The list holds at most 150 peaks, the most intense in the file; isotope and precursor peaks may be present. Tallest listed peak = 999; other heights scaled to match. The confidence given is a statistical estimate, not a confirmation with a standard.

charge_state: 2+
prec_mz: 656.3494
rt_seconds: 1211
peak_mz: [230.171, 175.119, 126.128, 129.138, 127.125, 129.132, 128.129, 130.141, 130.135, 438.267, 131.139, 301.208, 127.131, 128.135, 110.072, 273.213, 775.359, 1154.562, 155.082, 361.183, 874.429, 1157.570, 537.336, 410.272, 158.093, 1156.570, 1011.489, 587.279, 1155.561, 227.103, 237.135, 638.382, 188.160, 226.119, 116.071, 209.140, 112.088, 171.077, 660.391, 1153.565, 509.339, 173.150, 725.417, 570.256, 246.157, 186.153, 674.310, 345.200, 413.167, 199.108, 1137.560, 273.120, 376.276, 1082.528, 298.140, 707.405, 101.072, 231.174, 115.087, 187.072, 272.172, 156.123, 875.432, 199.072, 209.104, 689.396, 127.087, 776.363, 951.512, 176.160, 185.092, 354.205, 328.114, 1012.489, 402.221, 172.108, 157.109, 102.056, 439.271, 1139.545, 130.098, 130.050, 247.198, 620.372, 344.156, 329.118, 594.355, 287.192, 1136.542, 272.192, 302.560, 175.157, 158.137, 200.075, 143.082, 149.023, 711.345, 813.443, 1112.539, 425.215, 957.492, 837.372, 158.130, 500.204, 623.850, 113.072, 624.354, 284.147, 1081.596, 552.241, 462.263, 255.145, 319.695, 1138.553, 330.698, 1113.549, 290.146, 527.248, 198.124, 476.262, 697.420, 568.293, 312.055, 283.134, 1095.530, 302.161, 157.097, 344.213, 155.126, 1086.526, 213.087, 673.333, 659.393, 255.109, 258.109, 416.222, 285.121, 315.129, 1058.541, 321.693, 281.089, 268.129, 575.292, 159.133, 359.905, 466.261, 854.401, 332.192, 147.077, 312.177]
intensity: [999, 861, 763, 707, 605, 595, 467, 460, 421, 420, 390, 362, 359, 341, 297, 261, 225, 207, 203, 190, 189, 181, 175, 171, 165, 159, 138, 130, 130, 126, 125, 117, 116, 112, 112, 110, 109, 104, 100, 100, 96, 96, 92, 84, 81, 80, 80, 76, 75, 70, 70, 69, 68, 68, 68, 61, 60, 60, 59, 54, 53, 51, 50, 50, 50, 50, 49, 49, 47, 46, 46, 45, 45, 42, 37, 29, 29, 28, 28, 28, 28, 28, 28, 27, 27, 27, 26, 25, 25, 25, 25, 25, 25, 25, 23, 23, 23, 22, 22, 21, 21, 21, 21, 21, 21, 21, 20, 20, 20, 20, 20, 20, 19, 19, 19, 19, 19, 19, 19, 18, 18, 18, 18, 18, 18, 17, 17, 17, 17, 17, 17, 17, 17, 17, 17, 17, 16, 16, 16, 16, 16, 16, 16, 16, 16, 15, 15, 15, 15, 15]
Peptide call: [TMT6plex]-AHVTSPEADR
Probability correct: 0.99
PTMs: a TMT 6/10/11-plex tag on the N-terminus
Precursor mass error: +4.6 ppm
Matched intensity: 75%
Backbone bonds with an ion: 8 of 9
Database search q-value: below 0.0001
Protein match: Nesprin-2 (Syne2, Q6ZWQ0)
Precursor neutral mass: 1310.684 Da
Stretches of unproven order: P6-E7
Peak annotations:
ion	m/z
immonium E	102.056
immonium H	110.072
immonium R-NH3	112.088
reporter	126.128
reporter	127.125
reporter	127.131
reporter	128.129
reporter	128.135
reporter	129.132
reporter	129.138
reporter	130.135
reporter	130.141
reporter	131.139
int SP-CO	157.097
y1-H2O+	157.109
y1-NH3+	158.093
y1+	175.119
int SP	185.092
int AD	187.072
int PE-CO	199.108
int HV-CO	209.140
int PE	227.103
tag ion	230.171
tag ion isotope	231.174
int HV	237.135
y2-NH3+	273.120
a1+	273.213
y2+	290.146
int PEA	298.140
b1+	301.208
y3-NH3+	344.156
b5-H2O++	354.205
y3+	361.183
a2+	410.272
int PEAD	413.167
int HVTS	425.215
b2+	438.267
b2+ isotope	439.271
b7++	476.262
a3+	509.339
b3+	537.336
y5-NH3+	570.256
y5+	587.279
b4-H2O+	620.372
b4+	638.382
y6+	674.310
a5+	697.420
b5-H2O+	707.405
b5+	725.417
y7+	775.359
y7+ isotope	776.363
y8+	874.429
y8+ isotope	875.432
b7+	951.512
y9+	1011.489
y9+ isotope	1012.489

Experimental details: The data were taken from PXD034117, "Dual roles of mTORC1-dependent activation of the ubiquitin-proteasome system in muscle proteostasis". The sample originates from Mus musculus. Experimental condition: material: skeletal muscle. The proteins were cleaved with trypsin. MS instrument: Q Exactive HF.